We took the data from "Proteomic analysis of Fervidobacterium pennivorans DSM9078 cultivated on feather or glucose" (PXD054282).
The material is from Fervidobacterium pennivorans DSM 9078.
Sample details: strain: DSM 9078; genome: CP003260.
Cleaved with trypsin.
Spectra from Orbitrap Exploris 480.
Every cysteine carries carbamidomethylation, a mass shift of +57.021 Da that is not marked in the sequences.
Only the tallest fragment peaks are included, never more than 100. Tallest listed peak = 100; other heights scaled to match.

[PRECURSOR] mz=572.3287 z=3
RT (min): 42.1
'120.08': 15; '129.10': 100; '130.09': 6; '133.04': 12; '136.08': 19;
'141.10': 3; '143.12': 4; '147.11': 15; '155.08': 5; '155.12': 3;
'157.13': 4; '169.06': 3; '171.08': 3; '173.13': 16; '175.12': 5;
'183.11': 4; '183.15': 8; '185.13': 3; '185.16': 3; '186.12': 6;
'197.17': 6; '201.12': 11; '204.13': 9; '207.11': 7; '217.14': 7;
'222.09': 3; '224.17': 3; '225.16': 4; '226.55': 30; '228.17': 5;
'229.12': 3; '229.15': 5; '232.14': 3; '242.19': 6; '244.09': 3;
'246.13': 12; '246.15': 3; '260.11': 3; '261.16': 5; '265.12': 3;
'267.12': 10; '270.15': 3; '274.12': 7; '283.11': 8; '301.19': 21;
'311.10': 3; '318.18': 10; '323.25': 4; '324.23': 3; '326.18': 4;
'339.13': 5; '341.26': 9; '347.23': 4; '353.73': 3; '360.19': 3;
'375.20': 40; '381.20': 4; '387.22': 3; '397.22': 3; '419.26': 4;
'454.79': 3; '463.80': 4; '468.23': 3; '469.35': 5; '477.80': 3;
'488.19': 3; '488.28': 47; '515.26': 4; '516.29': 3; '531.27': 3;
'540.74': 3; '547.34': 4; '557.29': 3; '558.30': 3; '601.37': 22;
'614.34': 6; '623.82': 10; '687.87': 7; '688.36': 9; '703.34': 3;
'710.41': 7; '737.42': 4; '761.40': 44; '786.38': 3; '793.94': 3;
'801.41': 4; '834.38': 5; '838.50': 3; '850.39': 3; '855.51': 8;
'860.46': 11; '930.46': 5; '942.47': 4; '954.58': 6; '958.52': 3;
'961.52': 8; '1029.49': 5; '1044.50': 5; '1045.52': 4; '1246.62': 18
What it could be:
  KLVKPGMTVCIIGGGGK	near certain
Theoretical neutral mass: 1713.9634 Da
Precursor mass error: +0.5 ppm
Matched intensity: 63%
Cleavages seen: 14 of 16
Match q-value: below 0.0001
Species: Fervidobacterium pennivorans
Residues the ladder does not order: P5-M7
Peaks accounted for: 147.11 (y1 +K), 204.13 (y2 +G), 261.16 (y3 +G), 318.18 (y4 +G), 375.20 (y5 +G), 488.28 (y6 +I), 601.37 (y7 +I), 301.19 (y7 2+), 761.40 (y8 +C), 381.20 (y8 2+), 860.46 (y9 +V), 961.52 (y10 +T), 1246.62 (y13 +PGM), 623.82 (y13 2+), 687.87 (y14 2+ +K), 793.94 (y16 2+ +LV), 242.19 (b2 +KL), 341.26 (b3 +V), 469.35 (b4 +K), 855.51 (b8), 954.58 (b9 +V), 477.80 (b9 2+), 129.10 (y1-H2O), 130.09 (y1-NH3), 186.12 (y2-H2O), 224.17 (b2-H2O), 225.16 (b2-NH3), 323.25 (b3-H2O), 324.23 (b3-NH3), 419.26 (b8-H2O 2+), 155.08 (internal PG), 173.13 (internal TV-CO), 183.11 (internal TV-H2O), 201.12 (internal TV), 228.17 (internal VK), 246.13 (internal CI-CO), 260.11 (internal VC), 274.12 (internal CI), 133.04 (imm C(cam))